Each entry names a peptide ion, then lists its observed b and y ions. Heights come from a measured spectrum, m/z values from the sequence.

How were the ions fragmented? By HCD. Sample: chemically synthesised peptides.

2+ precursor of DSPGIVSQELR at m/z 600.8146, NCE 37
BEGIN PEAKS
    175.119, 0.141 <y1>
    203.066, 0.045 <b2>
    288.203, 0.168 <y2>
    300.119, 0.060 <b3>
    357.140, 0.095 <b4>
    417.246, 0.021 <y3>
    451.259, 0.019 <y8²⁺>
    470.225, 0.012 <b5>
    499.785, 0.096 <y9²⁺>
    545.304, 0.083 <y4>
    632.336, 0.637 <y5>
    731.405, 1.000 <y6>
    844.489, 0.215 <y7>
    901.510, 0.666 <y8>
    998.563, 0.184 <y9>
END PEAKS

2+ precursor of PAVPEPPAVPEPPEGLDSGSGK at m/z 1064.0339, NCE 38
BEGIN PEAKS
    147.113, 0.060 <y1>
    169.097, 0.824 <b2>
    204.134, 0.097 <y2>
    268.166, 0.372 <b3>
    365.218, 0.778 <b4>
    435.220, 0.231 <y5>
    494.261, 0.121 <b5>
    550.247, 0.107 <y6>
    591.314, 0.255 <b6>
    720.352, 0.175 <y8>
    720.354, 0.175 <y15²⁺>
    817.407, 0.179 <y17²⁺>
    946.448, 0.166 <y10>
    1043.500, 1.000 <y11>
    1269.596, 0.221 <y13>
END PEAKS

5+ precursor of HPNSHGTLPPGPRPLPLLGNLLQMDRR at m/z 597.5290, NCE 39
BEGIN PEAKS
    166.114, 1.000 <y2²⁺>
    175.119, 0.400 <y1>
    235.119, 0.162 <b2>
    287.130, 0.268 <b5²⁺>
    311.176, 0.017 <y7³⁺>
    315.641, 0.375 <b6²⁺>
    331.220, 0.205 <y2>
    349.162, 0.026 <b3>
    353.177, 0.028 <y5²⁺>
    366.165, 0.440 <b7²⁺>
    409.719, 0.055 <y6²⁺>
    422.707, 0.057 <b8²⁺>
    436.194, 0.119 <b4>
    446.247, 0.031 <y3>
    523.282, 0.035 <y8²⁺>
    551.793, 0.112 <y9²⁺>
    573.253, 0.037 <b5>
    608.335, 0.078 <y10²⁺>
    630.274, 0.024 <b6>
    649.375, 0.067 <y17³⁺>
    664.877, 0.034 <y11²⁺>
    681.726, 0.820 <y18³⁺>
    705.346, 0.051 <y5>
    713.403, 0.124 <y12²⁺>
    714.077, 0.870 <y19³⁺>
    731.322, 0.060 <b7>
    751.772, 0.093 <y20³⁺>
    785.454, 0.095 <y21³⁺>
    804.462, 0.289 <y22³⁺>
    818.472, 0.158 <y14²⁺>
    844.406, 0.072 <b8>
    884.984, 0.036 <b17²⁺>
END PEAKS

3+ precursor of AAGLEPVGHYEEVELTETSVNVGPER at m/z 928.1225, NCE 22
BEGIN PEAKS
    143.081, 0.013 <b2>
    175.119, 0.048 <y1>
    200.103, 0.028 <b3>
    304.162, 0.007 <y2>
    313.187, 0.063 <b4>
    385.711, 0.006 <y7²⁺>
    401.214, 0.487 <y3>
    442.230, 0.174 <b5>
    458.236, 1.000 <y4>
    479.751, 0.023 <y9²⁺>
    539.282, 0.007 <b6>
    544.273, 0.023 <y10²⁺>
    557.304, 0.199 <y5>
    562.772, 0.009 <b11²⁺>
    594.796, 0.061 <y11²⁺>
    627.293, 0.072 <b12²⁺>
    638.351, 0.025 <b7>
    651.338, 0.054 <y12²⁺>
    671.347, 0.551 <y6>
    676.828, 0.127 <b13²⁺>
    695.372, 0.010 <b8>
    715.860, 0.017 <y13²⁺>
    741.349, 0.503 <b14²⁺>
    770.416, 0.353 <y7>
    797.891, 0.279 <b15²⁺>
    832.431, 0.015 <b9>
    848.415, 0.271 <b16²⁺>
    857.448, 0.449 <y8>
    912.936, 0.130 <b17²⁺>
    958.495, 0.562 <y9>
    963.460, 0.188 <b18²⁺>
    975.968, 0.016 <y17²⁺>
    995.495, 0.009 <b10>
    1006.976, 0.029 <b19²⁺>
    1056.510, 0.020 <b20²⁺>
    1087.538, 0.250 <y10>
    1113.532, 0.068 <b21²⁺>
    1124.537, 0.023 <b11>
    1163.066, 0.264 <b22²⁺>
    1171.069, 0.088 <y21²⁺>
    1188.585, 0.271 <y11>
    1191.577, 0.073 <b23²⁺>
    1235.590, 0.027 <y22²⁺>
    1253.580, 0.038 <b12>
    1301.670, 0.055 <y12>
    1352.648, 0.086 <b13>
    1430.712, 0.025 <y13>
    1481.691, 0.099 <b14>
    1594.775, 0.056 <b15>
    1695.822, 0.014 <b16>
    1824.865, 0.010 <b17>
END PEAKS

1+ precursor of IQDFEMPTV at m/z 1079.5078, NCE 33
BEGIN PEAKS
    219.134, 0.248 <y2>
    242.150, 0.571 <b2>
    316.187, 1.000 <y3>
    357.177, 0.955 <b3>
    447.227, 0.313 <y4>
    504.245, 0.152 <b4>
    633.288, 0.125 <b5>
    764.328, 0.022 <b6>
END PEAKS

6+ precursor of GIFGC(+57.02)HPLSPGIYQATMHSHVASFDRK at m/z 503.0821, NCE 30
BEGIN PEAKS
    147.113, 0.424 <y1>
    171.113, 0.567 <b2>
    303.214, 0.183 <y2>
    411.727, 0.066 <y7²⁺>
    472.566, 0.075 <y12³⁺>
    480.257, 0.201 <y8²⁺>
    496.246, 0.419 <y13³⁺>
    523.773, 0.147 <y9²⁺>
    533.761, 0.069 <b10²⁺>
    565.309, 0.228 <y4>
    592.302, 0.367 <y10²⁺>
    652.341, 0.531 <y5>
    657.822, 0.239 <y11²⁺>
    682.339, 0.341 <y18³⁺>
    708.346, 0.458 <y12²⁺>
    723.378, 1.000 <y6>
    743.865, 0.810 <y13²⁺>
    799.893, 0.247 <b15²⁺>
    807.894, 0.168 <y14²⁺>
    822.447, 0.306 <y7>
    889.426, 0.295 <y15²⁺>
    959.506, 0.095 <y8>
    1046.538, 0.213 <y9>
    1066.514, 0.172 <b10>
    1066.521, 0.172 <y19²⁺>
    1123.535, 0.212 <b11>
END PEAKS

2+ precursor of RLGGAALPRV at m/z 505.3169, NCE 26
BEGIN PEAKS
    118.086, 0.048 <y1>
    371.240, 0.063 <y3>
    446.777, 0.865 <b9²⁺>
    455.272, 0.052 <b5>
    526.310, 0.174 <b6>
    639.394, 1.000 <b7>
    683.420, 0.089 <y7>
    740.441, 0.189 <y8>
    853.525, 0.352 <y9>
END PEAKS

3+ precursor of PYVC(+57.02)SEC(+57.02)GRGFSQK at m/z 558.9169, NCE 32
BEGIN PEAKS
    147.113, 0.223 <y1>
    261.123, 0.856 <b2>
    275.171, 0.044 <y2>
    360.192, 0.146 <b3>
    362.203, 0.092 <y3>
    390.212, 0.009 <y7²⁺>
    470.227, 0.053 <y8²⁺>
    509.272, 0.009 <y4>
    520.222, 0.043 <b4>
    534.748, 0.044 <y9²⁺>
    555.229, 0.013 <b9²⁺>
    566.293, 0.049 <y5>
    578.264, 0.213 <y10²⁺>
    583.740, 0.022 <b10²⁺>
    607.254, 0.009 <b5>
    657.274, 0.028 <b11²⁺>
    658.280, 0.941 <y11²⁺>
    700.790, 0.042 <b12²⁺>
    707.814, 1.000 <y12²⁺>
    722.394, 0.010 <y6>
    736.297, 0.009 <b6>
    764.819, 0.015 <b13²⁺>
    779.416, 0.051 <y7>
    789.345, 0.500 <y13²⁺>
    939.447, 0.097 <y8>
    1068.489, 0.050 <y9>
    1155.521, 0.159 <y10>
    1315.552, 0.083 <y11>
END PEAKS